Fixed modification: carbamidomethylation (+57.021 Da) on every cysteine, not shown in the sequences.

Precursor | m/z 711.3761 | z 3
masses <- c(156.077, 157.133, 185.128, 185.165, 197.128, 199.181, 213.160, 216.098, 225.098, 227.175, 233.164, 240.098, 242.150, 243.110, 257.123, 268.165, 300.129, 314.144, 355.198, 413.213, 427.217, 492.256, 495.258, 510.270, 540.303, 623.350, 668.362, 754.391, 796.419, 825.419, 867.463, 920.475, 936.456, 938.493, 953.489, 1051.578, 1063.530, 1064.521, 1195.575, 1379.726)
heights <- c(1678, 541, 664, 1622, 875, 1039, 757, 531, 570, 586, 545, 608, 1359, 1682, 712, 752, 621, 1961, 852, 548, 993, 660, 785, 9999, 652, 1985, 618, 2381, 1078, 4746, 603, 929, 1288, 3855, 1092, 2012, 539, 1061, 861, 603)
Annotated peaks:
156.077,y1
243.110,y2
314.144,y3
413.213,y4
510.270,y5
623.350,y6
754.391,y7
953.489,y9
213.160,b2
825.419,b9
938.493,b10
1051.578,b11
225.098,y2-H2O
492.256,y5-H2O
936.456,y9-NH3
1063.530,y10-H2O
1064.521,y10-NH3
495.258,b6-NH3
920.475,b10-H2O
185.165,a2
197.128,internal PV
199.181,internal IL-CO
227.175,internal IL
242.150,internal LQ
257.123,internal QQ
268.165,internal PVA
300.129,internal GGGQ
355.198,internal PVAS
427.217,internal PSEI
540.303,internal PSEIL
668.362,internal PSEILQ
Likeliest peptide: LVGGGQPSEILQQAMLPVASH (99%)
PTMs: none
Elemental formula: C93H154N26O29S
Calculated monoisotopic mass: 2131.1096 Da
Precursor mass error: -1.5 ppm
From protein: Peptidase S1 domain-containing protein (NEMVEDRAFT_v1g2158, A7SZF8)
Taxon: Nematostella vectensis
Neutral mass: 2131.106 Da
Termini: one end was not made by the enzyme
Residues the ladder does not order: L1-V2, G3-E9, Q13-A14

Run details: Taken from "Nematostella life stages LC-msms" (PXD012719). Sample origin: Nematostella vectensis. Proteolytic enzyme: trypsin. Data were collected on Q Exactive. Fragment peaks have been charge-reduced to 1+ wherever their charge could be determined.